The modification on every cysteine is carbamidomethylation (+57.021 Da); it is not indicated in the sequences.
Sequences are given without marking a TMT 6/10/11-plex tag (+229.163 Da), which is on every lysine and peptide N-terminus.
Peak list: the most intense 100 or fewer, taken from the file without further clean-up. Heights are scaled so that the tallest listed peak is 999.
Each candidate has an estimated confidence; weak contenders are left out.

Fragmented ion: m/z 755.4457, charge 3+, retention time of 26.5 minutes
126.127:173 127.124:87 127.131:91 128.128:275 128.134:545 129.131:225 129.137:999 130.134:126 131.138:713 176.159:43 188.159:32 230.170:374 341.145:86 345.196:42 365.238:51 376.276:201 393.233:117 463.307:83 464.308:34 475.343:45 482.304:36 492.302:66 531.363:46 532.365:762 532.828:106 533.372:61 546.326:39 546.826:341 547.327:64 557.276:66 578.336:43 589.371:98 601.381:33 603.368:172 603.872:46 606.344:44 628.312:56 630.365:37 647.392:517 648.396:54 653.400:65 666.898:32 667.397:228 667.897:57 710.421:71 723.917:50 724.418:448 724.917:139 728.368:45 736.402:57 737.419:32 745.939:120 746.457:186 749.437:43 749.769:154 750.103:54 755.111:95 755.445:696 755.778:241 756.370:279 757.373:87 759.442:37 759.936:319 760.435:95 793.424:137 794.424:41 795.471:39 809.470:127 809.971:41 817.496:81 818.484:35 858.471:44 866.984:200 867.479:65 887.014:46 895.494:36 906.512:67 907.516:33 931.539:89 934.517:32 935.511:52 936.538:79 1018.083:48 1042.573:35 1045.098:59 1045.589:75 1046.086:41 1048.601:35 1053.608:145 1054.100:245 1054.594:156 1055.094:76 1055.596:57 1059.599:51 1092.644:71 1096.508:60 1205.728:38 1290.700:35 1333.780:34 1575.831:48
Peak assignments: 126.127 is reporter ion, 127.124 is reporter ion, 127.131 is reporter ion, 128.128 is reporter ion, 128.134 is reporter ion, 129.131 is reporter ion, 129.137 is reporter ion, 130.134 is reporter ion, 131.138 is reporter ion, 230.170 is intact tag, 365.238 is a1, 376.276 is y1, 393.233 is b1, 475.343 is y2, 482.304 is b4(2+), 492.302 is b2, 532.365 is y3, 533.372 is y3 M+1, 546.826 is b5(2+), 547.327 is b5(2+) M+1, 578.336 is y9-NH3(2+), 603.368 is b6(2+), 603.872 is b6(2+) M+1, 606.344 is b3, 630.365 is y4-NH3, 647.392 is y4, 648.396 is y4 M+1, 667.397 is b7(2+), 667.897 is b7(2+) M+1, 724.418 is b8(2+), 724.917 is b8(2+) M+1, 746.457 is y5, 749.437 is prec-H2O(3+), 749.769 is prec-NH3(3+), 750.103 is prec-NH3(3+) M+1, 755.445 is prec(3+), 755.778 is prec(3+) M+1, 759.936 is b9(2+), 760.435 is b9(2+) M+1, 809.470 is b10(2+), 809.971 is b10(2+) M+1, 817.496 is y6, 858.471 is b11-NH3(2+), 866.984 is b11(2+), 867.479 is b11(2+) M+1, 887.014 is y12(2+), 895.494 is b12(2+), 931.539 is y7, 1042.573 is y8-NH3, 1059.599 is y8, 1092.644 is b5, 1205.728 is b6, 1333.780 is b7
Possible sequences:
  YVNKEIQNAVN(deam)GVK, 99%
Precursor error: +0.4 ppm
From protein: Clusterin (CLU, P10909)
Location: 41-54
Organism: Homo sapiens
Neutral mass: 2263.315 Da

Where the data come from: The sample comes from Homo sapiens. Protein cleavage by trypsin. Mass spectrometer: Orbitrap Exploris 480. Fragmentation method: HCD.